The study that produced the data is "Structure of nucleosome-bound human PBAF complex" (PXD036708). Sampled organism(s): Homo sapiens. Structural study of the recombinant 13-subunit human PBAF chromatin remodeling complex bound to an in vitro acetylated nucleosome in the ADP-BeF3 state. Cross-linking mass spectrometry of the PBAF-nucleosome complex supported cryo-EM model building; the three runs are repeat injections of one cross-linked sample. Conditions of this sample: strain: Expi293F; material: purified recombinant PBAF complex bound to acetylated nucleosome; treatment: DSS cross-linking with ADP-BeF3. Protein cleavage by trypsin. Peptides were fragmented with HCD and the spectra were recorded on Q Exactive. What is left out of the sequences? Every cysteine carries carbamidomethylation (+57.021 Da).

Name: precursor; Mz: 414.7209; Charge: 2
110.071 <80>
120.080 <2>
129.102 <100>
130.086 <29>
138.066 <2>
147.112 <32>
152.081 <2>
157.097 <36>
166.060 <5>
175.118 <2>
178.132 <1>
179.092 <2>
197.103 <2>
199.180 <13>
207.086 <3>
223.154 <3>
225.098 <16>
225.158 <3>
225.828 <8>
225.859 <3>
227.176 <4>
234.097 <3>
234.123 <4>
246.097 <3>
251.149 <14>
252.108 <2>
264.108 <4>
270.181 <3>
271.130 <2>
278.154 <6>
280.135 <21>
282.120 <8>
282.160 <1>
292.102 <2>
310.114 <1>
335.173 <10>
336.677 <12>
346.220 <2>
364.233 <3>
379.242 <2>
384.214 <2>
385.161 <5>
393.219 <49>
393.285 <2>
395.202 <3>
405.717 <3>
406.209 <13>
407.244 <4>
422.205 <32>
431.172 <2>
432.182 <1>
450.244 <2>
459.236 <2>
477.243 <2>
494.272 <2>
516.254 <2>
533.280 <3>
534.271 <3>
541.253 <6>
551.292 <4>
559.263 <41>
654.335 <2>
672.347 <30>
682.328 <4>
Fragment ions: a1 = 129.102, imm. H = 110.071, y5 = 559.263, b1 = 157.097, y1 = 147.112, y4 = 422.205, y6 = 672.347, y1-NH3 = 130.086, y5++ = 280.135, internal HS = 225.098, internal LH = 251.149, precursor-NH3++ = 406.209, y6++ = 336.677, y3 = 335.173, internal HSG = 282.120, y5-H2O = 541.253, y2 = 278.154, b6 = 682.328, b5 = 551.292, internal HSG-H2O = 264.108, internal LH-CO = 223.154, b5-H2O = 533.280, internal HS-H2O = 207.086, precursor-H2O++ = 405.717, b2 = 270.181, internal LHSG = 395.202, b4 = 494.272, internal HS-CO = 197.103, y6-H2O = 654.335, y5-H2O++ = 271.130, a3 = 379.242
Shortlist:
1. [Carbamyl]-LLHSGMK	90%
Modified residues: carbamylation on the N-terminus
Theoretical neutral mass: 827.4324 Da
Error: -6.2 ppm
Backbone bonds with an ion: 6 of 6
Source protein: Bromodomain-containing protein 7 (BRD7, Q9NPI1)